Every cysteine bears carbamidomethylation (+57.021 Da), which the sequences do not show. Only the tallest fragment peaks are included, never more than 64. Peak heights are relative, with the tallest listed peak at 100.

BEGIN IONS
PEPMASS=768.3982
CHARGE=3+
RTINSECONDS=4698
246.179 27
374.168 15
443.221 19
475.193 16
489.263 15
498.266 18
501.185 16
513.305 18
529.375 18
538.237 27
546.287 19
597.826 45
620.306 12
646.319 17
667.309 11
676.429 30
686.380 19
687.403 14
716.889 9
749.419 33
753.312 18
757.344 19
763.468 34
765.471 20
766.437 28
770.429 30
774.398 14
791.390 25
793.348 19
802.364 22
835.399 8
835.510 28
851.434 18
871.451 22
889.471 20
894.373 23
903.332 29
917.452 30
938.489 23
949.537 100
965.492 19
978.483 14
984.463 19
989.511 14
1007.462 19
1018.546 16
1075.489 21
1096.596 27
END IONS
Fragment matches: 246.179 is y2; 529.375 is y5; 676.429 is y6; 763.468 is y7; 894.373 is b8; 949.537 is y9; 1007.462 is b9; 1096.596 is y10
Assignment: GNEDHPMLLSLFDASFIGLVK
Certainty: probable
Modified residues: none
Error: +2.6 ppm
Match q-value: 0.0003
Precursor neutral mass: 2302.173 Da
Residues whose order the peaks leave open: G1-L8, S10-L11, D13-A14, I17-L19, V20-K21

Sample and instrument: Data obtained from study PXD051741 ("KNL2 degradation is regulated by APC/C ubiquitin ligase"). The specimen is from Arabidopsis thaliana. The protease here was trypsin. Acquisition instrument: maXis.